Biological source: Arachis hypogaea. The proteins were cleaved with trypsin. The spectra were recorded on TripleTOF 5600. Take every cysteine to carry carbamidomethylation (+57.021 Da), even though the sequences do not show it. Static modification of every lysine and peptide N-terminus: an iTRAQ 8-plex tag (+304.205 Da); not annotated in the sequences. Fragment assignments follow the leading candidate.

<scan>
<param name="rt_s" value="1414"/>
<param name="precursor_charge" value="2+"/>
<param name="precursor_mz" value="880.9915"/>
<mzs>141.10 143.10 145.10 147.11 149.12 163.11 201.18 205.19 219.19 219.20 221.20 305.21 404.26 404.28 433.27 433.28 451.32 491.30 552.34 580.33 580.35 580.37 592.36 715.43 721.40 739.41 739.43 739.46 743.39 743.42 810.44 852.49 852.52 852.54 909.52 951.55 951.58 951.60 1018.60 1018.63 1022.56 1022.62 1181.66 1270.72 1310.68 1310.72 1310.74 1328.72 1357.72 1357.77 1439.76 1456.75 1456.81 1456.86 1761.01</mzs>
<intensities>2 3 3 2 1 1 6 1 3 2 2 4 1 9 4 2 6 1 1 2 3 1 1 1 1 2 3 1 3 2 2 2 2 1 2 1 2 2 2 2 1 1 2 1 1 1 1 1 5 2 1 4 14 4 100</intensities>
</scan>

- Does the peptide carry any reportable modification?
  None to report.

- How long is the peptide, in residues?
  A total of 10 residues.

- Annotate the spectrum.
  y(1) +K 451.32, y(2) +E 580.35, y(4) +TE 810.44, y(5) +V 909.52, y(6) +I 1022.62, y(8) +TF 1270.72, y(9) +S 1357.77, b(1) +V 404.28, b(2) +S 491.30, b(3) +T 592.36, b(4) +F 739.43, b(5) +I 852.52, b(6) +V 951.58, b(8) +TE 1181.66, b(9) +E 1310.72, b(4)-H2O 721.40, p 1761.01, intact tag 305.21

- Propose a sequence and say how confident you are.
  VSTFIVTEEK
Conf.: confident, 99%

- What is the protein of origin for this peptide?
  Plasma membrane-associated cation-binding protein (Ahy_B04g070361, A0A444ZGE9), residues 126 to 135.

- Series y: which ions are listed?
  y1, y2, y4, y5, y6, y8 and y9.

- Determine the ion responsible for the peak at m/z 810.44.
  The peak at m/z 810.44 is y(4): the last 4 residues (TEEK), charge 1+.